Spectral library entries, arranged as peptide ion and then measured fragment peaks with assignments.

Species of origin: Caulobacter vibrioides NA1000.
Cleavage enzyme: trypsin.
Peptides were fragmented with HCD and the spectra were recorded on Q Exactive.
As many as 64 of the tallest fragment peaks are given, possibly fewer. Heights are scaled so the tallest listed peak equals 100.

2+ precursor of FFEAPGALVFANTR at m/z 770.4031
110.071 4
112.051 97
116.177 3
120.081 64 F immonium
129.102 9
130.086 4
136.061 59
136.075 26
147.112 4
152.056 65
155.080 4 int PG
159.091 5
175.119 12 y(1)
185.092 3
197.128 4
226.118 5 int APG
232.082 5
232.138 3
267.148 54 a(2)
277.117 9 int FE
295.143 41 b(2)
306.047 3
311.208 3
312.049 19
330.057 11
339.201 4 int PGAL
342.128 4
348.153 10 int FEA
390.212 3 y(3)
393.177 3
416.173 3
424.186 24 b(3)
428.034 4
439.274 3
461.244 4 y(4)
467.233 3
475.293 3
495.221 4 b(4)
523.291 14 y(10)^2+
558.808 3 y(11)^2+
608.310 17 y(5)
707.384 15 y(6)
718.487 3
719.416 3
736.504 15
754.508 15
772.532 4
773.393 8
820.467 11 y(7)
891.497 5 y(8)
948.530 7 y(9)
949.508 5
978.977 3
1011.445 3
1011.812 5
1012.069 5
1012.269 4
1012.442 3
1045.576 100 y(10)
1079.548 4 b(10)
1116.614 12 y(11)
1225.621 4
1245.645 12 y(12)
1311.674 3
Confidence: 99%